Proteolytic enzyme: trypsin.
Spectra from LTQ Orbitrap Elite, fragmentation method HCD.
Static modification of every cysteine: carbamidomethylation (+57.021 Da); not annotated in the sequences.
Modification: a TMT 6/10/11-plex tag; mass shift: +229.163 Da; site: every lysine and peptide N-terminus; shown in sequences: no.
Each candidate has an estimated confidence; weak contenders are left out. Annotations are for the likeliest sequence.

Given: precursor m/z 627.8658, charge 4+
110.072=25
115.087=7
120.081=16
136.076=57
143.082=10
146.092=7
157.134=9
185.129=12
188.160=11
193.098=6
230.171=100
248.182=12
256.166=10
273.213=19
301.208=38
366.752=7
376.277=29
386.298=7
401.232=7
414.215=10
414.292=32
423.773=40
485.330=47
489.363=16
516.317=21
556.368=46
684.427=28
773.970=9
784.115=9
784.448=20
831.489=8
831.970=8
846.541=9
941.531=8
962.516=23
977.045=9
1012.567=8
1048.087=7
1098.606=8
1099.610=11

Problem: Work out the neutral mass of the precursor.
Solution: Neutral mass = 4 × (m/z − 1.00728) = 2507.434 Da.

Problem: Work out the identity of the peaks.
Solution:
y1+ +K 376.277
y2+ +I 489.363
y4++ +SR 366.752
y5+ +N 846.541
y5++ 423.773
y9++ 773.970
y9+++ 516.317
y10++ +D 831.489
y12++ +GY 941.531
y13++ +A 977.045
y14++ +A 1012.567
y15++ +A 1048.087
b1+ +A 301.208
b2+ +L 414.292
b3+ +A 485.330
b4+ +A 556.368
b6+ +AG 684.427
b8+ +YD 962.516
b12++ 831.970
a1+ 273.213
a2+ 386.298
internal-AA-CO 115.087
internal-AA 143.082
internal-LA-CO 157.134
internal-LA 185.129
internal-LAA 256.166
imm(Y) 136.076
whole tag 230.171

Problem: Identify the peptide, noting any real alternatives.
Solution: {"ALAAAGYDVEKN[+0.9840]NSRIK": "98%"}

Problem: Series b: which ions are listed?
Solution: b1, b2, b3, b4, b6, b8 and b12.

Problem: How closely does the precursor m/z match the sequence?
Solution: Calculated m/z 627.8652 implies an error of +1.0 ppm.

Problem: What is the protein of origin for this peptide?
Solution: Histone H1.2 (H1-2, P15864), residues 65 to 81; it is shared, with other genes numbering 4.

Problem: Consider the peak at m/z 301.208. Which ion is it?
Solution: The identity of the m/z 301.208 peak is b1+: the first residue (A), charge 1+.